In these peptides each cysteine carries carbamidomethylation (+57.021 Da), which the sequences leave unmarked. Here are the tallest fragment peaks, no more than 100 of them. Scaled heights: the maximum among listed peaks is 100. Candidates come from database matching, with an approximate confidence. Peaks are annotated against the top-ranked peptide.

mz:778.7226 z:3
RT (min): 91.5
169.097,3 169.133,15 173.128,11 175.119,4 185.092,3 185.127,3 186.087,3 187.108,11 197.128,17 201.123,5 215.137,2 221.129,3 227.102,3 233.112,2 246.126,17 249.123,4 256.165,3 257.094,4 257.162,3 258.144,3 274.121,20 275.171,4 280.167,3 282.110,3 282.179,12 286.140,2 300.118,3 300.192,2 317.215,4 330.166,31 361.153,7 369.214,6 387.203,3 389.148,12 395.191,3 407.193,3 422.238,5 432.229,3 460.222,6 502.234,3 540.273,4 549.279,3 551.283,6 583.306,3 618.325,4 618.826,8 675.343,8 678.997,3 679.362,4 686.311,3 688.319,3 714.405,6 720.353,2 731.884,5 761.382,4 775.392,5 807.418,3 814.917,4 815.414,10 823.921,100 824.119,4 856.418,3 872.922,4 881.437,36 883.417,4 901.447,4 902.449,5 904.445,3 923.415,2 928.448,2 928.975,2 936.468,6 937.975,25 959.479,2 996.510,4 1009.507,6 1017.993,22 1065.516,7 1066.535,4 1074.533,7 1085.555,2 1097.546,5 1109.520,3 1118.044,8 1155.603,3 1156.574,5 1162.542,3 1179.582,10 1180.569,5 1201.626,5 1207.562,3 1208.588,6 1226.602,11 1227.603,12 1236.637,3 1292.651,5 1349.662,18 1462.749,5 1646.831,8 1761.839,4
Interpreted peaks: y2 +QK (275.171) | y3 +F (422.238) | y4 +E (551.283) | y7 +EQK (936.468) | y8 +E (1065.516) | y9 +N (1179.582) | y10 +L (1292.651) | y11 +G (1349.662) | y11^2 (675.343) | y12 +L (1462.749) | y12^2 (731.884) | y13^2 +S (775.392) | y14 +P (1646.831) | y14^2 (823.921) | y15 +D (1761.839) | y15^2 (881.437) | y16^2 +I (937.975) | y17^2 +C (1017.993) | y17^3 (678.997) | y18^2 +L (1074.533) | y19^2 +S (1118.044) | b2 +VS (187.108) | b3 +L (300.192) | b4 +C (460.222) | b11 (1155.603) | y2-H2O (257.162) | y2-NH3 (258.144) | y9-NH3 (1162.542) | y14-H2O^2 (814.917) | y14-NH3^2 (815.414) | y15-NH3^2 (872.922) | y16-H2O^2 (928.975) | y19-NH3^2 (1109.520) | b2-H2O (169.097) | b3-H2O (282.179) | a4 (432.229) | internal-SL-CO (173.128) | internal-PS (185.092) | internal-SL (201.123) | internal-LC-CO (246.126) | internal-LC (274.121) | internal-DPS-H2O (282.110) | internal-DPS (300.118) | internal-SLC (361.153) | internal-LCI (387.203) | internal-CID (389.148) | internal-LCID (502.234)
Possible peptides:
* VSLCIDPSLGLNEEQKEFQK (confident)
Theoretical neutral mass: 2333.1573 Da
Share of listed intensity explained: 64%
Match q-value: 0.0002
Cleavage: one end was not made by the enzyme

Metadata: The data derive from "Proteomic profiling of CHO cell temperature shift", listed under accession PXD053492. The sample derives from Cricetulus griseus. Sample conditions: strain: CHO-K1 (monoclonal antibody producing); material: cells; medium: SFM-II; treatment: 37 °C (no shift). The peptides result from digestion with trypsin. Which instrument and fragmentation? Orbitrap Eclipse and HCD.